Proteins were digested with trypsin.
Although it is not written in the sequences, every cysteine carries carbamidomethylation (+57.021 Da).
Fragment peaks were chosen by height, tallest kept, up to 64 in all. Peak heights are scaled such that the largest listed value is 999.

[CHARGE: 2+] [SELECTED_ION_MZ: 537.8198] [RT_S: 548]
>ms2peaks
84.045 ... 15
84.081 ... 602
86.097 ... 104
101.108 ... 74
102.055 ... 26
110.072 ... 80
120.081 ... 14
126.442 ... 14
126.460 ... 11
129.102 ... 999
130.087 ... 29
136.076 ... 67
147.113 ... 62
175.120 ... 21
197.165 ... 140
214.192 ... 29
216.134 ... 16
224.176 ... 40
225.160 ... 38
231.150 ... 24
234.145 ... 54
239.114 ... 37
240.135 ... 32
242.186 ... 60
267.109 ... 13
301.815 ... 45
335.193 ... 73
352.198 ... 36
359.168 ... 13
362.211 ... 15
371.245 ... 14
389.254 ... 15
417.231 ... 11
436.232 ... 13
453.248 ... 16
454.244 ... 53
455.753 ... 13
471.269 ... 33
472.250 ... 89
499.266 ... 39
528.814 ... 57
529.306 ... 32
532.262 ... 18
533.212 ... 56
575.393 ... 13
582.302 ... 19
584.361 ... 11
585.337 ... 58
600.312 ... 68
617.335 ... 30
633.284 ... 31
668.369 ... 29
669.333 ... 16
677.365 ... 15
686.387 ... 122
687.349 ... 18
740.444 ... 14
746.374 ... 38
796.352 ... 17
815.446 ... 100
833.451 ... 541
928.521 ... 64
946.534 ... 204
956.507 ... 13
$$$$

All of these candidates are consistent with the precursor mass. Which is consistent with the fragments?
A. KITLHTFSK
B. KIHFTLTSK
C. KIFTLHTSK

C, sequence KIFTLHTSK. Matching the b and y ions to the spectrum gives 7 for A, 9 for B and 13 for C.

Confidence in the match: 0.99
Fragment assignments:
Imm-K-NH3	84.08
Imm-L/I	86.10
a1	101.11
Imm-H	110.07
Imm-F	120.08
y1-H2O	129.10
y1-NH3	130.09
y1	147.11
a2	214.19
y2-H2O	216.13
b2-H2O	224.18
b2-NH3	225.16
y2	234.15
internal HT	239.11
b2	242.19
y3	335.19
internal TLH	352.20
b6-NH3^2	362.21
b3-H2O	371.25
b3	389.25
y7^2	417.23
internal TLHT	453.25
y4-H2O	454.24
b8-H2O^2	455.75
y4	472.25
internal FTLH	499.27
precursor-H2O^2	528.81
precursor-NH3^2	529.31
y5	585.34
y6-H2O	668.37
y6	686.39
b6	740.44
y7-H2O	815.45
y7	833.45
b8	928.52
y8	946.53